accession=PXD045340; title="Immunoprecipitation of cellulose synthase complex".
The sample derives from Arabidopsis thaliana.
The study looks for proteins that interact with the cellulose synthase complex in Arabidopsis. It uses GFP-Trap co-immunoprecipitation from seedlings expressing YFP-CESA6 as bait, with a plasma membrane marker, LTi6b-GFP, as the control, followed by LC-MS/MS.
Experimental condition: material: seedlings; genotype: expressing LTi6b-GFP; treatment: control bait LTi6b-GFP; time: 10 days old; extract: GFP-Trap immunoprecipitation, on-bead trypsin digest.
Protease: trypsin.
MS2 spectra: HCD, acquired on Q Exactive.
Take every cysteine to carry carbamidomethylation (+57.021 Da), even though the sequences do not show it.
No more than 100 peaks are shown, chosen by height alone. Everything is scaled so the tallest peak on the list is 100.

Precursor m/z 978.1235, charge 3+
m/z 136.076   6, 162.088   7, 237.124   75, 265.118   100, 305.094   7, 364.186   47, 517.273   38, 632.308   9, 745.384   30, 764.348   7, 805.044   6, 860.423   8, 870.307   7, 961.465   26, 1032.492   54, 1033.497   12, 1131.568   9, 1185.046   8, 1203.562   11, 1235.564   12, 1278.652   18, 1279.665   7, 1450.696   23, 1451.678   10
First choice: TYVVTGNM[Oxidation]GSNDKVGDFVATDLDTGRPS
Assignment confidence: 90%
Elemental formula: C123H194N34O47S; Theoretical neutral mass: 2931.3556 Da; Intensity explained: 92%; Protein: Desmoglein-1 (DSG1, Q02413); Termini: one end was not made by the enzyme; Order not shown by the fragments: T1-Y2, G6-V14, G15-D16, T24-S28
Peak assignments:
| m/z | ion |
|---|---|
| 136.076 | Y immonium |
| 237.124 | a2 |
| 265.118 | b2 |
| 364.186 | b3 |
| 517.273 | y5 |
| 632.308 | y6 |
| 745.384 | y7 |
| 860.423 | y8 |
| 961.465 | y9 |
| 1032.492 | y10 |
| 1033.497 | y10 isotope |
| 1131.568 | y11 |
| 1185.046 | y23^2 |
| 1203.562 | y24-CH4SO^2 |
| 1235.564 | y24^2 |
| 1278.652 | y12 |
| 1279.665 | y12 isotope |
| 1450.696 | y14 |